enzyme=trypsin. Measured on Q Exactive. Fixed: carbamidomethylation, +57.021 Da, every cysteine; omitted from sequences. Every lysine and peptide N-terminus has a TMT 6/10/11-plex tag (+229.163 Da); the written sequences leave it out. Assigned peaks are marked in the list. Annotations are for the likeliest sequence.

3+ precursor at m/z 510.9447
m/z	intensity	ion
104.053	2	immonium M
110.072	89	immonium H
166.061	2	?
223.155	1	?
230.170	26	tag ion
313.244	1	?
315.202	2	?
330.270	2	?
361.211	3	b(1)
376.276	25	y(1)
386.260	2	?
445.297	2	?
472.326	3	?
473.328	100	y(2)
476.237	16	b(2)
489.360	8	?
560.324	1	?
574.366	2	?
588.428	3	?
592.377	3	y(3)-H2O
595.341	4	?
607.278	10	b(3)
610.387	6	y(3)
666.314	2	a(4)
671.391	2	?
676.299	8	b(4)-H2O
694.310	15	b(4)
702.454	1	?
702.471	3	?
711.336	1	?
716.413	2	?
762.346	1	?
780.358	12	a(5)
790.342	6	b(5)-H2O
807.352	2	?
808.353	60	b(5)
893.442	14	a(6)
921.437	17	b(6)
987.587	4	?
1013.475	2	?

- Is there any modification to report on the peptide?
  None to report.

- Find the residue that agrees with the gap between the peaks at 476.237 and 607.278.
  Delta = 131.041; match: methionine (M) (residue mass 131.040).

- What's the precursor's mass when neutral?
  Neutral mass: 1529.812 Da; formula: (m/z − 1.00728) × 3.

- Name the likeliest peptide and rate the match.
  MDMSNLHPK
Certainty: 0.99

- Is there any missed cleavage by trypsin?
  No missed cleavages.

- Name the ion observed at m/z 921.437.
  m/z 921.437 is b(6): the first 6 residues (MDMSNL), charge 1+.

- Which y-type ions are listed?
  y1, y2 and y3.